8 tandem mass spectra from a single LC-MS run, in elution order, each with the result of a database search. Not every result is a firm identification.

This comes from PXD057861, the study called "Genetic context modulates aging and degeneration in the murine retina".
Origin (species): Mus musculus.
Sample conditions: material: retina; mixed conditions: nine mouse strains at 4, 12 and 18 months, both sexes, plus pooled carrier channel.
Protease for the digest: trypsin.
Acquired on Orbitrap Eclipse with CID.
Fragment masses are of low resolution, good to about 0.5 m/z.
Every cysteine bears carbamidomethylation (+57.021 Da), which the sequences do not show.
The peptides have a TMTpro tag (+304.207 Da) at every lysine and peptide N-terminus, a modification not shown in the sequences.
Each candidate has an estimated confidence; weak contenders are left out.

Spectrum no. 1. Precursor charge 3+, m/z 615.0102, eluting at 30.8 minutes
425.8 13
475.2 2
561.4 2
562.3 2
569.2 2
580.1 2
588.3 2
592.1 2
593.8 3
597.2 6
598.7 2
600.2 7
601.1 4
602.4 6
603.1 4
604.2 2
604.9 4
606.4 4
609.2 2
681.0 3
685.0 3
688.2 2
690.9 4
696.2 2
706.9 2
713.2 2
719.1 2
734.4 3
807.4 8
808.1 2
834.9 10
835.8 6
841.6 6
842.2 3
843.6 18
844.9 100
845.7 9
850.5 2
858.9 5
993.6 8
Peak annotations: 425.8 is y4++; 685.0 is y10++; 734.4 is y11++; 807.4 is b6; 993.6 is b8; 834.9 is b11++; 609.2 is parent-H2O+++
Putative peptide: AVGSSTADKNER, probability 99%
Calculated mass: 1842.0092 Da
Share of listed intensity explained: 18%

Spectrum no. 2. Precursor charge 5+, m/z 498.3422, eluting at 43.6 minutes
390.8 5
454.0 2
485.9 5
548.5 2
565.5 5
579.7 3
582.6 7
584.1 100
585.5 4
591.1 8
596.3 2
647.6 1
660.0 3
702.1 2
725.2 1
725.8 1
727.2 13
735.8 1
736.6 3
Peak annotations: 548.5 is y2; 660.0 is y6++; 585.5 is b2++
Putative peptide: KKPLKQPK, probability 80%

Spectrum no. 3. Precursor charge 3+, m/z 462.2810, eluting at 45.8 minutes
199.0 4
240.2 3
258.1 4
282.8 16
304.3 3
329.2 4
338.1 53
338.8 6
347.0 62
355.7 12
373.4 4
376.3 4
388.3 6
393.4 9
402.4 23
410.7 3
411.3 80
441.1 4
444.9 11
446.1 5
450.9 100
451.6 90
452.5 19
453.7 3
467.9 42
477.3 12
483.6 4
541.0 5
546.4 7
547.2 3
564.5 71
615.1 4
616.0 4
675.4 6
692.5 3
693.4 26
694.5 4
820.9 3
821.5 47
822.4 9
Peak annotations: 451.6 is y1; 564.5 is y2; 692.5 is y3; 693.4 is b4; 467.9 is b6++; 282.8 is y2++ or b3++; 347.0 is y3++ or b4++; 402.4 is b5-H2O++ or y4-H2O++; 411.3 is y4++ or b5++; 821.5 is y4 or b5; 452.5 is y1 13C; 694.5 is b4 13C
Putative peptide: STAEQLK, probability 65% or ATQTDIK, probability 5%

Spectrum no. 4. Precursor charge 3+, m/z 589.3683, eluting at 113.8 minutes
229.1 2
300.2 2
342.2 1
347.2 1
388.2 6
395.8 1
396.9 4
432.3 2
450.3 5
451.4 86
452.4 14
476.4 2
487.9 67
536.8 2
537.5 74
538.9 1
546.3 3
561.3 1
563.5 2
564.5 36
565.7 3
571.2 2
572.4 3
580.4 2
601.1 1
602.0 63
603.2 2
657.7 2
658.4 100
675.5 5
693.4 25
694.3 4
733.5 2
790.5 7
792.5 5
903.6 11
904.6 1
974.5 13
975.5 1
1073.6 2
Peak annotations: 451.4 is y1; 564.5 is y2; 693.4 is y3; 792.5 is y4; 396.9 is y4++; 432.3 is y5++; 790.5 is b5; 903.6 is b6; 974.5 is b7; 487.9 is b7++; 1073.6 is b8; 537.5 is b8++; 602.0 is b9++; 658.4 is b10++; 694.3 is y3 13C; 904.6 is b6 13C; 975.5 is b7 13C
Putative peptide: ISDLGLAVELK, probability 99%
Calculated mass: 1765.0846 Da
Share of listed intensity explained: 88%

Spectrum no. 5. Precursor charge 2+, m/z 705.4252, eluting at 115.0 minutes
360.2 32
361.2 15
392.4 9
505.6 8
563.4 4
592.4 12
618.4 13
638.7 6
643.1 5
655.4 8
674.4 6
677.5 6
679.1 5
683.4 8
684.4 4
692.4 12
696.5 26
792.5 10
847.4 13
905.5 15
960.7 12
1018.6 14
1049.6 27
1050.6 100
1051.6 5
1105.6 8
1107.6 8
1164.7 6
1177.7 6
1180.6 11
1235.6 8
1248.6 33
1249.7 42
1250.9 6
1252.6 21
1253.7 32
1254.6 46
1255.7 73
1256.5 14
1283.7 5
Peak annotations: 563.4 is y5; 792.5 is y7; 905.5 is y8; 1018.6 is y9; 392.4 is b1; 618.4 is b3; 847.4 is b5; 960.7 is b6; 1107.6 is b7; 1164.7 is b8; 1235.6 is b9; 674.4 is y6-NH3; 696.5 is parent-H2O++
Putative peptide: SILTQIFGAR, probability 99%
Calculated mass: 1408.8363 Da
Share of listed intensity explained: 21%

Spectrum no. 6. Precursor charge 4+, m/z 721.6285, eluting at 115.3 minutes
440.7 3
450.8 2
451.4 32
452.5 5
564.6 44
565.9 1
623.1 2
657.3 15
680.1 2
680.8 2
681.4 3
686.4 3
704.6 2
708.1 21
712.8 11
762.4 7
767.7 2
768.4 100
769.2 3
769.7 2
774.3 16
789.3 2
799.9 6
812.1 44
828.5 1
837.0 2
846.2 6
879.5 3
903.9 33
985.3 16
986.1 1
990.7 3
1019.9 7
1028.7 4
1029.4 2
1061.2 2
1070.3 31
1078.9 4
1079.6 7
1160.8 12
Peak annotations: 451.4 is y1; 564.6 is y2; 1078.9 is y6; 704.6 is y9++; 762.4 is y10++; 712.8 is y16+++; 681.4 is b10++; 846.2 is b13++; 903.9 is b14++; 985.3 is b15++; 1028.7 is b16++; 1160.8 is b18++; 1070.3 is b17-H2O++; 452.5 is y1 13C
Putative peptide: SLEDFAHSGIDTIDYSTYLK, probability 99%
Calculated mass: 2882.4835 Da
Share of listed intensity explained: 45%

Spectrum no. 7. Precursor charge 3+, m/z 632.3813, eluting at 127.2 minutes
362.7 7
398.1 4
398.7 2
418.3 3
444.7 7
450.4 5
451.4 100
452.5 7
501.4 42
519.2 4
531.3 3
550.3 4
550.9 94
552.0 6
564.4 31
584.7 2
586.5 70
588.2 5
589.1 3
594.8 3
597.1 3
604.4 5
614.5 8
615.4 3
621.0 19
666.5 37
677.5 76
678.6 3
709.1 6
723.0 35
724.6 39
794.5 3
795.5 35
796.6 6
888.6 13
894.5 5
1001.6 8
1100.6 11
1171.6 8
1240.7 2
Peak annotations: 451.4 is y1; 564.4 is y2; 724.6 is y3; 362.7 is y3++; 795.5 is y4; 894.5 is y5; 418.3 is b1; 888.6 is b6; 444.7 is b6++; 1001.6 is b7; 501.4 is b7++; 1100.6 is b8; 550.9 is b8++; 1171.6 is b9; 586.5 is b9++; 666.5 is b10++; 723.0 is b11++; 452.5 is y1 13C; 796.6 is y4 13C
Putative peptide: LNGLADLVACIK, probability 99%
Calculated mass: 1894.1207 Da
Share of listed intensity explained: 77%

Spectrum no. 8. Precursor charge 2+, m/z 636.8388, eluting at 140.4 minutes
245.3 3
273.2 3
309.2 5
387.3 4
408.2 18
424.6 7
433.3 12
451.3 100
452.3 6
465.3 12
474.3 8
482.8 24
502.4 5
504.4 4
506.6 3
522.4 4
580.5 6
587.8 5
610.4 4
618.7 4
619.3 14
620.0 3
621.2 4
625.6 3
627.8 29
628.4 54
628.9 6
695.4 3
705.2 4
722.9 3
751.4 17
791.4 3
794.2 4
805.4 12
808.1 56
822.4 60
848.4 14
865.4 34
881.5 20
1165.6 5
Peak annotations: -
Putative peptide: no peptide assigned